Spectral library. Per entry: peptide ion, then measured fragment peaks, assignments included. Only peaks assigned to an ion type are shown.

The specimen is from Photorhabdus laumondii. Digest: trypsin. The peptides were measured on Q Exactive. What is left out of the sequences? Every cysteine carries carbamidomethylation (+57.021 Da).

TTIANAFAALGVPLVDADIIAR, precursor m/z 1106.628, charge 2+
175.1194 [106] "y1";
298.1761 [65] "b3-H2O";
359.2393 [47] "y3";
403.2332 [53] "internal-FAAL";
472.3236 [115] "y4";
554.2935 [59] "b6-H2O";
555.2804 [79] "b6-NH3";
572.3054 [87] "b6";
658.3903 [163] "y6";
702.3497 [44] "b7-NH3";
772.4042 [47] "b8-H2O";
773.4094 [110] "y7";
843.4391 [65] "b9-H2O";
844.4359 [68] "b9-H2O isotope";
861.4472 [54] "b9";
1082.6217 [999] "y10";
1181.6929 [158] "y11";
1238.7129 [751] "y12";
1351.8005 [294] "y13";
1422.8339 [303] "y14";
1493.8719 [261] "y15";
1640.9430 [192] "y16";
1711.9813 [52] "y17"
How sure: very likely

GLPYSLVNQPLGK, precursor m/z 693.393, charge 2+
129.1025 [99] "y1-H2O";
136.0759 [113] "Y immonium";
143.1181 [333] "a2";
147.1129 [64] "y1";
171.1129 [85] "b2";
185.1651 [155] "internal-LV-CO";
204.1345 [305] "y2";
213.1597 [134] "internal-LV";
233.1287 [995] "internal-PY-CO";
261.1236 [434] "internal-PY";
268.1657 [109] "b3";
330.1456 [108] "internal-PYS-H2O";
348.1554 [300] "internal-PYS";
414.2714 [664] "y4";
461.2384 [132] "internal-LPYS";
560.3113 [74] "internal-PYSLV";
599.3362 [190] "y11-H2O++";
608.3411 [591] "y11++";
656.3730 [393] "y6";
755.4417 [460] "y7";
868.5267 [263] "y8";
955.5580 [999] "y9";
1118.6223 [364] "y10";
1215.6737 [174] "y11"
How sure: near certain

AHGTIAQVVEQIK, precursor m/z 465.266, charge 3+
101.0716 [583] "Q immonium";
129.1026 [210] "y1-H2O";
147.1131 [183] "y1";
201.1238 [178] "internal-VE-CO";
209.1037 [253] "b2";
229.1182 [155] "internal-VE";
258.1088 [198] "internal-EQ";
260.1974 [232] "y2";
349.1623 [137] "b4-H2O";
357.1773 [324] "internal-VEQ";
367.1715 [221] "b4";
388.2566 [125] "y3";
452.2612 [127] "a5";
462.2458 [280] "b5-H2O";
480.2571 [628] "b5";
499.2878 [157] "y4-H2O";
517.2992 [579] "y4";
551.2950 [659] "b6";
616.3678 [999] "y5";
679.3529 [600] "b7";
715.4351 [579] "y6";
826.4688 [275] "y7-NH3"
How sure: near certain